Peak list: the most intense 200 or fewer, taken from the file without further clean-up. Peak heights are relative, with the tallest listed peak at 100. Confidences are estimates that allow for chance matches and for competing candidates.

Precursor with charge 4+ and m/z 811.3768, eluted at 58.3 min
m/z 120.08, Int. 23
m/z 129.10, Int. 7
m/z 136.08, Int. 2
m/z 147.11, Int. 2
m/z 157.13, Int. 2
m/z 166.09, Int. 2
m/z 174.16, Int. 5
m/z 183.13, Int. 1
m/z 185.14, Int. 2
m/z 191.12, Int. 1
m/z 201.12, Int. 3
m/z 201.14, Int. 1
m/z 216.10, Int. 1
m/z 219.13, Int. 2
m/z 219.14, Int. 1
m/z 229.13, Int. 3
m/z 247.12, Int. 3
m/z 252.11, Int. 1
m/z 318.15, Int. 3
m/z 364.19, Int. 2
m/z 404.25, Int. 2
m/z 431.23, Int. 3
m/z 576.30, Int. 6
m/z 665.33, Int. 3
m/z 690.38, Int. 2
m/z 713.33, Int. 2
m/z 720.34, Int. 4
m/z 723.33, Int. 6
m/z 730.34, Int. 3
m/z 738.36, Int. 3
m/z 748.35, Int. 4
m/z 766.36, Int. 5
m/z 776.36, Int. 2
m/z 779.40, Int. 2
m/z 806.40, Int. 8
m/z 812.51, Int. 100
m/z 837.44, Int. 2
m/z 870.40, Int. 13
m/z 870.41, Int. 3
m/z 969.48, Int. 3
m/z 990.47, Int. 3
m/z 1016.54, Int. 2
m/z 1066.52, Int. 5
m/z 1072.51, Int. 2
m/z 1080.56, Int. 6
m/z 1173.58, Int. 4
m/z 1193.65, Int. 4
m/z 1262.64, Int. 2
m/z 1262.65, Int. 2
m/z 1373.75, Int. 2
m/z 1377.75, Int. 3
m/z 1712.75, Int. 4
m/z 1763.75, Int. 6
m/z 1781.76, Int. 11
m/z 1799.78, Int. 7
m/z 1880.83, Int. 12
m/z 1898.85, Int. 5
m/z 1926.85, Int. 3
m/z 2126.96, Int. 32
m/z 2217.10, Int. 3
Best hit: TVYVEHDIDGTHEDTSVLDFVFM[Oxidation]GDVGTK
Probability: 90%
PTMs: oxidation on M23
Elemental formula: C142H212N34O51S
Monoisotopic mass: 3241.4761 Da
Precursor mass error: +0.6 ppm
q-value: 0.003
Observed mass: 3241.478 Da
Stretches of unproven order: T1-V2, V4-D9, G10-T15, L18-D19, G24-D25, V26-T28
Matched peaks: 2126.96 b19; 120.08 imm. F; 870.40 y8; 1880.83 b17-H2O; 1781.76 b16-H2O; 806.40 y8-CH4SO; 1799.78 b16; 129.10 y1-H2O; 576.30 y6; 723.33 y7; 1898.85 b17; 1712.75 b15; 201.12 b2; 969.48 y9; 136.08 imm. Y; 404.25 y4; 1072.51 b9; 364.19 b3; 147.11 y1

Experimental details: The proteins underwent trypsin digestion.